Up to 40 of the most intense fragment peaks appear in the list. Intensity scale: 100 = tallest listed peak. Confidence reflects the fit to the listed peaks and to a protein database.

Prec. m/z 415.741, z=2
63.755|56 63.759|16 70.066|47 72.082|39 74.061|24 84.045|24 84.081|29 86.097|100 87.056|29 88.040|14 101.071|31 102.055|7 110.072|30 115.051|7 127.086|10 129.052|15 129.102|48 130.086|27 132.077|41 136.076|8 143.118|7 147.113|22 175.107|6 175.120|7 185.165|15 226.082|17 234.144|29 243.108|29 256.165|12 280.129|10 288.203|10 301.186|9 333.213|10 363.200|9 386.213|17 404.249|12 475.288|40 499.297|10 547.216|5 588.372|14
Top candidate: NQIAAVSK (high, 99%)
Molecular formula: C35H63N11O12 | Share of listed intensity explained: 57% | Bond coverage: 6 of 7 | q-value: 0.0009 | Protein match: Trifunctional enzyme subunit alpha, mitochondrial (Hadha, Q8BMS1) | Protein positions: 482-489 | Taxon: Mus musculus | Specificity: one end was not made by the enzyme
Peak identities: 147.11 = y1, 234.14 = y2, 333.21 = y3, 404.25 = y4, 475.29 = y5, 588.37 = y6, 243.11 = b2, 129.10 = y1-H2O, 130.09 = y1-NH3, 226.08 = b2-NH3, 87.06 = a1, 256.17 = int. IAA, 72.08 = immonium V, 84.05 = immonium Q-NH3, 84.08 = immonium K-NH3, 86.10 = immonium L/I, 101.07 = immonium Q

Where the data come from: The sample derives from Mus musculus. The study asks how deficiency of insulin-degrading enzyme (IDE) affects protein homeostasis and the unfolded protein response in pancreatic beta cells. Islets from three IDE knockout and three wild-type non-obese diabetic (NOD) mice were compared by label-free proteomics, each sample injected three times. Sample details: strain: NOD; material: pancreatic islets. Peptides were produced with trypsin as the protease. The measurements were made on timsTOF. Fragment m/z values are singly charged equivalents where a charge could be assigned, and as recorded otherwise.